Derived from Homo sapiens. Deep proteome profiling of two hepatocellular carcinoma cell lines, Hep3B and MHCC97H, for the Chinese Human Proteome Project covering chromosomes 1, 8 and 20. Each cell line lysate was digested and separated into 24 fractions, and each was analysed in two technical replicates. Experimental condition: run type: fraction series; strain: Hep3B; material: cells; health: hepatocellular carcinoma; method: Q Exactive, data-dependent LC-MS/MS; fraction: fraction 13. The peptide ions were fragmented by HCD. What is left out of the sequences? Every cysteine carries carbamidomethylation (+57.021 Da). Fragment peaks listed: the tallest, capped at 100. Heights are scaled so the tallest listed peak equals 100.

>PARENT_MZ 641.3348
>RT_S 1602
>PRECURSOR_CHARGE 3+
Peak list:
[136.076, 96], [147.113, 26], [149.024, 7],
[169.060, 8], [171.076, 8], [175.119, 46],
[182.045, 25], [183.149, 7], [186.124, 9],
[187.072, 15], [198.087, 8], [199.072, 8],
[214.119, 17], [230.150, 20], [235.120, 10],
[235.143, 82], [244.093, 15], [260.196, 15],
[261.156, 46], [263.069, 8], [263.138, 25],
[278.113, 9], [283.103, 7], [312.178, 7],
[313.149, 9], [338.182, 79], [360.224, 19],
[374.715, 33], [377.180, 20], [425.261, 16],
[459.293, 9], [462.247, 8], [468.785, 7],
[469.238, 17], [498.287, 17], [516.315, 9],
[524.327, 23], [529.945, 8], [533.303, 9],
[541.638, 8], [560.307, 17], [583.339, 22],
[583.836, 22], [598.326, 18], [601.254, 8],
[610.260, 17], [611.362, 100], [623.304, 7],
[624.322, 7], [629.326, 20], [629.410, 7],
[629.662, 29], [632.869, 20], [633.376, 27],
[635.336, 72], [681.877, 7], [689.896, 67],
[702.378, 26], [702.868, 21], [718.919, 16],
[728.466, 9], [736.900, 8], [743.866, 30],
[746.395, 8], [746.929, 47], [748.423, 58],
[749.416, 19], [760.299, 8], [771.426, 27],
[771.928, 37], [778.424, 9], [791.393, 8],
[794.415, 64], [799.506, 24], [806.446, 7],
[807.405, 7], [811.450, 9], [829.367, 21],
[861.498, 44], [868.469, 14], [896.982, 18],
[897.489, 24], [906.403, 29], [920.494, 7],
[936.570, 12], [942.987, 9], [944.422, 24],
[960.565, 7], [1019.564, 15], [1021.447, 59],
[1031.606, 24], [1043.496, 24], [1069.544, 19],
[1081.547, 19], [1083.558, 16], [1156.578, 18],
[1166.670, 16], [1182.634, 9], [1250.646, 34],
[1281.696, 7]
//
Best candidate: EGGGEGGPHLAVLHSVLHR, probability 0.99
Modified residues: none
Chemical formula: C83H132N28O25
Calculated monoisotopic mass: 1920.9918 Da
Precursor mass error: -4.8 ppm
Backbone bonds with an ion: 14 of 18
Protein match: Integrator complex subunit 5 (INTS5, Q6P9B9)
Precursor neutral mass: 1920.983 Da
Residues the ladder does not order: G6-L10
Annotated peaks: y1 175.12; y2 312.18; y3 425.26; y4 524.33; y5 611.36; y6 748.42; y6^2 374.72; y7 861.50; y8 960.57; y9 1031.61; y9^2 516.32; y14^2 746.93; y15^2 811.45; y16^3 560.31; y17^2 868.47; y18^2 896.98; y18^3 598.33; b2 187.07; b3 244.09; y11-NH3^2 632.87; b2-H2O 169.06; b4-H2O 283.10; b9-H2O 760.30; b11-H2O 944.42; b12-H2O 1043.50; b13-H2O 1156.58; precursor-H2O^3 635.34; int. LHS 338.18; y11-NH3^2 13C 633.38; y18^2 13C 897.49